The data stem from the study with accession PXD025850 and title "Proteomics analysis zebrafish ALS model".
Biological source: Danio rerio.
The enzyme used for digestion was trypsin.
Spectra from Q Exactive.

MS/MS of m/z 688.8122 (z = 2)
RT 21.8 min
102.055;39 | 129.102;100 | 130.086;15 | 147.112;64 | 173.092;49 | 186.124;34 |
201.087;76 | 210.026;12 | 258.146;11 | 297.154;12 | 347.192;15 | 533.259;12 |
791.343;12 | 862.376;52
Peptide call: AEEGKAEEADAEK
ID confidence: 99%
Other contenders: none found
Molecular formula: C55H89N15O26; Calculated mass: 1375.6103 Da; Precursor mass error: -0.3 ppm; Matched intensity: 95%; Bond coverage: 6 of 12; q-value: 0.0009; Organism: Danio rerio
Assignments: 102.055 = imm(E) | 129.102 = y1-H2O | 130.086 = y1-NH3 | 147.112 = y1 | 173.092 = a2 | 186.124 = internal GK | 201.087 = b2 | 258.146 = y2-H2O | 347.192 = y3 | 533.259 = y5 | 791.343 = y7 | 862.376 = y8